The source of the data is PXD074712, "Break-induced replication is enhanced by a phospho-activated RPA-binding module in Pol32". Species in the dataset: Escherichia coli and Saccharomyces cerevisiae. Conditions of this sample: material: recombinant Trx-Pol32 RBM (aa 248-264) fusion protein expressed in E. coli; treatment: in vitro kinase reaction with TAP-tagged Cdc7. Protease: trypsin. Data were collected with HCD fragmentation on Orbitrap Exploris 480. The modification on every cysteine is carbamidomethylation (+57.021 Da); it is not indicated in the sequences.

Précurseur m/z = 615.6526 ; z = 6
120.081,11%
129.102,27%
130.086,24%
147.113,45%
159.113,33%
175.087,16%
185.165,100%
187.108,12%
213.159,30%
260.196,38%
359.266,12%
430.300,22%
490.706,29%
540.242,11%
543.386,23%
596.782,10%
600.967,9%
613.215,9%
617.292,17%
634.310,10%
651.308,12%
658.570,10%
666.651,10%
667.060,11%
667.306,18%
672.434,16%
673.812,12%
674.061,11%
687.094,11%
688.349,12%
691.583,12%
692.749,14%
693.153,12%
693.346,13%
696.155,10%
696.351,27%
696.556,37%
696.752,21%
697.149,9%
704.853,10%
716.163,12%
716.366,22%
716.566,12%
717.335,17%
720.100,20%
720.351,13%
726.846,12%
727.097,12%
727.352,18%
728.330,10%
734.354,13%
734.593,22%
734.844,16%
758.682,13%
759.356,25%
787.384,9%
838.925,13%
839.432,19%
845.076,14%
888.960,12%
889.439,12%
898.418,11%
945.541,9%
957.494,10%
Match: IVSTQHHHHDLSVATLHVHINHDDCLEIAVLK (high, 90%)
Formula: C161H254N50O48S | Calculated monoisotopic mass: 3687.8692 Da | Mass error: +0.7 ppm | Matched intensity: 38% | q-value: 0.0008 | Species: Escherichia coli | Stretches of unproven order: I1-V2, S3-D10, L11-L16, H19-D24, C25-L26
Peak identities: 129.102 (y1-H2O), 130.086 (y1-NH3), 147.113 (y1), 185.165 (a2), 213.159 (b2), 260.196 (y2), 359.266 (y3), 430.300 (y4), 540.242 (int. QHHH), 543.386 (y5), 596.782 (b10²⁺), 672.434 (y6), 704.853 (y12-H2O²⁺), 838.925 (y14²⁺), 839.432 (y14²⁺ M+1), 888.960 (b16²⁺), 945.541 (y8), 957.494 (b17²⁺)